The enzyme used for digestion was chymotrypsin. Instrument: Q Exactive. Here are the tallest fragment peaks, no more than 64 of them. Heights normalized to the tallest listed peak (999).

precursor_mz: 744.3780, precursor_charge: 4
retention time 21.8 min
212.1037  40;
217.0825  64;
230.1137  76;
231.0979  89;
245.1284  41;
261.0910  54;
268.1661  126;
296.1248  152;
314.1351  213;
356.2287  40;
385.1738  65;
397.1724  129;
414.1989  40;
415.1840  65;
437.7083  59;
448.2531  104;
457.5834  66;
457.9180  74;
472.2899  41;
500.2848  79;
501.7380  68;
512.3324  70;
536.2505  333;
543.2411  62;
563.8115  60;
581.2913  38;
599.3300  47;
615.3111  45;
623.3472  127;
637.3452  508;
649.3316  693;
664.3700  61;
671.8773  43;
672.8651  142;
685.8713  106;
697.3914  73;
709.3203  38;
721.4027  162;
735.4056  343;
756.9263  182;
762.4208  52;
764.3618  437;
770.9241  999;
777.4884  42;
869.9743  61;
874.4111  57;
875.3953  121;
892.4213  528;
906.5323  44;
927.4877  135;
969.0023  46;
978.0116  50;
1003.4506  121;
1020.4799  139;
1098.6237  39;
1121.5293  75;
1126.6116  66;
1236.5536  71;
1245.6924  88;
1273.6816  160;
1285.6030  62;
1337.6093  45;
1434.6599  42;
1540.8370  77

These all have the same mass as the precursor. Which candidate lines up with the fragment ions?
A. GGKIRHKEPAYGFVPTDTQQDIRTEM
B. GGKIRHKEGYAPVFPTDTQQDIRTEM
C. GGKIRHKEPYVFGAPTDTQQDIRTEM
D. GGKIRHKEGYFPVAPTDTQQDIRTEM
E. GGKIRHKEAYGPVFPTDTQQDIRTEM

The answer is D, GGKIRHKEGYFPVAPTDTQQDIRTEM. Matched b and y ion counts: 19 for A, 22 for B, 19 for C, 25 for D and 20 for E.

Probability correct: 0.99
Interpreted peaks:
- y4, 536.2505
- y5, 649.3316
- y6, 764.3618
- y7, 892.4213
- y8, 1020.4799
- y9, 1121.5293
- y10, 1236.5536
- y11, 1337.6093
- y12, 1434.6599
- b4, 356.2287
- b5, 512.3324
- b7, 777.4884
- b8, 906.5323
- b10, 1126.6116
- b10 2+, 563.8115
- b11, 1273.6816
- b11 2+, 637.3452
- b12 2+, 685.8713
- b12 3+, 457.5834
- b13 2+, 735.4056
- b14, 1540.8370
- b14 2+, 770.9241
- b16 2+, 869.9743
- b17 2+, 927.4877
- b18 2+, 978.0116
- y2-H2O, 261.0910
- y7-H2O, 874.4111
- y7-NH3, 875.3953
- y7-H2O 2+, 437.7083
- y8-NH3, 1003.4506
- y8-H2O 2+, 501.7380
- y12-NH3 2+, 709.3203
- b18-H2O 2+, 969.0023
- a10, 1098.6237
- a11, 1245.6924
- internal TQ-H2O, 212.1037
- internal TD, 217.0825
- internal TQ, 230.1137
- internal TE, 231.0979
- internal FP, 245.1284
- internal PVA, 268.1661
- internal PTD-H2O, 296.1248
- internal PTD, 314.1351
- internal APTD, 385.1738
- internal PTDT, 415.1840
- internal IRTE, 500.2848
- internal PTDTQ, 543.2411
- internal PVAPTD, 581.2913
- b12 3+ iso1, 457.9180